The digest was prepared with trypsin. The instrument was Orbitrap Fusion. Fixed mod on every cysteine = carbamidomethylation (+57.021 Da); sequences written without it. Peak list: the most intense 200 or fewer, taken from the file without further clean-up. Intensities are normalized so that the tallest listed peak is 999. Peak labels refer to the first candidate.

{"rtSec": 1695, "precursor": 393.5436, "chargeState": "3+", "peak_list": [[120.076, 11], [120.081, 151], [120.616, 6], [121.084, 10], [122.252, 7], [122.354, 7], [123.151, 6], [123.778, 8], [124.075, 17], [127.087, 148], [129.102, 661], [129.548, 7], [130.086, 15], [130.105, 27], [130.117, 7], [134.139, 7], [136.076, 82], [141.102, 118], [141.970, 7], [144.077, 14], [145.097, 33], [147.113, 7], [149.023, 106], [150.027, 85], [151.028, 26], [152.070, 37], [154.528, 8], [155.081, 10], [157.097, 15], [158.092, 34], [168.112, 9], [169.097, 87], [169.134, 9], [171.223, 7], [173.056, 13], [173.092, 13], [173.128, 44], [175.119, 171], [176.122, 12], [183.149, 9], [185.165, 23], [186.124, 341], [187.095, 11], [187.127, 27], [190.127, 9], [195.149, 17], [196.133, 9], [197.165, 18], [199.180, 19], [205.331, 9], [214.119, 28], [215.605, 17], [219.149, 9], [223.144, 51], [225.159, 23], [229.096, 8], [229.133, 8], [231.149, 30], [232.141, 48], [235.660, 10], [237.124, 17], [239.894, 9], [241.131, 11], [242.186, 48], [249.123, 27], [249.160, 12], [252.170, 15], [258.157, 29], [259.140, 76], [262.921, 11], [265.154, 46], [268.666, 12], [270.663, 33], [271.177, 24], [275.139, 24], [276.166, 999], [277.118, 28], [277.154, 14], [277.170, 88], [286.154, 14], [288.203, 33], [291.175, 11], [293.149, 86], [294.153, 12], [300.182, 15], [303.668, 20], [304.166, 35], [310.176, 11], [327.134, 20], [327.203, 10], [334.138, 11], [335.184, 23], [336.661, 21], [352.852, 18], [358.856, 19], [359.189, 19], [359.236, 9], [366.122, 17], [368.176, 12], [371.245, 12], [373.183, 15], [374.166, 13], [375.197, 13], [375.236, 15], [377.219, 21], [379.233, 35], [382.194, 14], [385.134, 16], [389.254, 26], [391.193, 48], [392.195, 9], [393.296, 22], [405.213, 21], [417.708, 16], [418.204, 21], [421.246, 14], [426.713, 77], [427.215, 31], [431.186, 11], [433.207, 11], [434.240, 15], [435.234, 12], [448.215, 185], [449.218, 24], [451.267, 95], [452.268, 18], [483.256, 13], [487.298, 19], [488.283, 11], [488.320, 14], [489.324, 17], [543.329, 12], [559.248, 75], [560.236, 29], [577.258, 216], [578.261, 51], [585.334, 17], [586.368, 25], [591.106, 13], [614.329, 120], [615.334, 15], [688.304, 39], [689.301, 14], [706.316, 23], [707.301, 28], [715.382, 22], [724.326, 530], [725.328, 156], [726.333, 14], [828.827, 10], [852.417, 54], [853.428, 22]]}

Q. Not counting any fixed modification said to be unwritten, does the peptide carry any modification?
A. Nope.

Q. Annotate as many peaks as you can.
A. 175.119 y1 +R, 276.166 y2 +T, 391.193 y3 +D, 448.215 y4 +G, 577.258 y5 +E, 724.326 y6 +F, 852.417 y7 +K, 426.713 y7(2+), 483.256 y8(2+) +L, 214.119 b2 +NV, 327.203 b3 +L, 158.092 y1-17, 258.157 y2-18, 259.140 y2-17, 373.183 y3-18, 374.166 y3-17, 187.095 y3-18(2+), 431.186 y4-17, 215.605 y4-18(2+), 559.248 y5-18, 560.236 y5-17, 706.316 y6-18, 707.301 y6-17, 417.708 y7-18(2+), 418.204 y7-17(2+), 310.176 b3-17, 219.149 b4-18(2+), 585.334 b5-17, 186.124 a2, 173.056 internal GD, 242.186 internal LK, 249.123 internal FE-28, 277.118 internal FE, 334.138 internal FEG, 389.254 internal LKF, 405.213 internal KFE, 488.320 internal VLKF, 120.081 imm(F), 121.084 imm(F) iso1, 176.122 y1 iso1, 187.127 a2 iso1, 277.170 y2 iso1, 392.195 y3 iso1, 427.215 y7(2+) iso1, 449.218 y4 iso1, 578.261 y5 iso1, 725.328 y6 iso1, 726.333 y6 iso2

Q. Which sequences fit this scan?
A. NVLKFEGDTR 99%

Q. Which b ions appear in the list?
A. b2 and b3.

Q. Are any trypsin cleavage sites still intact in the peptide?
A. 1: after K4.

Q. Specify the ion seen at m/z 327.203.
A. The signal at m/z 327.203 is annotated b3: the first 3 residues (NVL), charge 1+.

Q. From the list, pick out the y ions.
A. y1, y2, y3, y4, y5, y6, y7 and y8.